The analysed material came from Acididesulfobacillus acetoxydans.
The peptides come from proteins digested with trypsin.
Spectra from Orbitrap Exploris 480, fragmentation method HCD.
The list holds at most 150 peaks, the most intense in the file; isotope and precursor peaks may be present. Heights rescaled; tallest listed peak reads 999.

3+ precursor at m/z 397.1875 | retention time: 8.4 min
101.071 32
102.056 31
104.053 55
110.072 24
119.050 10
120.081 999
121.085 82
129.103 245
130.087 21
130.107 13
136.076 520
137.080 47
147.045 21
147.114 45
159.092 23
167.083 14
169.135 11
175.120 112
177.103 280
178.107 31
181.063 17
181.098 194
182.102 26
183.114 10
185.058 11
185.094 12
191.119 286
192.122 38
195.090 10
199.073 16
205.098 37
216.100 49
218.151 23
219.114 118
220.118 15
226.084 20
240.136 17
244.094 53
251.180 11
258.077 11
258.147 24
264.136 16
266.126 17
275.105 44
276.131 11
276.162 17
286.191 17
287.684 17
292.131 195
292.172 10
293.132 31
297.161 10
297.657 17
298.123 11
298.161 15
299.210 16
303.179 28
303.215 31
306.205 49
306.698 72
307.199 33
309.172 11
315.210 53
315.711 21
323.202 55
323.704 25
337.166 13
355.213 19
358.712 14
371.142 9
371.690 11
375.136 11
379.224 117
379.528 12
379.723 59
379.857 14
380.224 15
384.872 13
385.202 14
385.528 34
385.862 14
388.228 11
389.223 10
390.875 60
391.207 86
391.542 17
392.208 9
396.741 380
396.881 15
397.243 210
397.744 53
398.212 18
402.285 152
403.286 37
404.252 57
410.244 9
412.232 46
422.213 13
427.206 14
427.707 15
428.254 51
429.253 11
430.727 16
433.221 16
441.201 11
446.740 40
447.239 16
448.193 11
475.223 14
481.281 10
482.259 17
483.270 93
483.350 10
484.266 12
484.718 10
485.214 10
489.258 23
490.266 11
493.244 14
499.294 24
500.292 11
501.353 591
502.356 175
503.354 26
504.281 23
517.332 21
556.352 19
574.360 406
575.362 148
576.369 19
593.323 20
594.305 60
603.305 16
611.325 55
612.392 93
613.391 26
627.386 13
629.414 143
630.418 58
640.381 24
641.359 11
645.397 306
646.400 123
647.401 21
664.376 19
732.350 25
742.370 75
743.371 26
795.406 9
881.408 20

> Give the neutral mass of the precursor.
A neutral mass of 1188.541 Da follows from (m/z − 1.00728) × 3.

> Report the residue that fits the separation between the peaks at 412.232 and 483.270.
The gap amounts to 71.038; the matching residue is alanine (A) at residue mass 71.037.

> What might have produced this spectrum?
{"GFNEMQAGHAK": 0.99}

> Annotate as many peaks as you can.
ion	m/z
y1	147.114
y2	218.151
y3	355.213
y4	412.232
y5	483.270
y6	611.325
y7	742.370
y7²⁺	371.690
b2	205.098
y1-H2O	129.103
y1-NH3	130.087
y6-NH3	594.305
y6-NH3²⁺	297.657
y8-H2O²⁺	427.206
y9-NH3²⁺	484.718
a2	177.103
internal-AGH	266.126
internal-AGHA	337.166
internal-NEM	375.136
Q immonium	101.071
E immonium	102.056
M immonium	104.053
H immonium	110.072
F immonium	120.081
F immonium isotope	121.085
y1-H2O isotope	130.107
a2 isotope	178.107
y7 isotope	743.371
Further peaks fit a co-eluting peptide: FAGLKEK, charge 2, m/z 396.74; its peaks: b2 219.114, b4 389.223, y3 404.252, y5 574.360, y6 645.397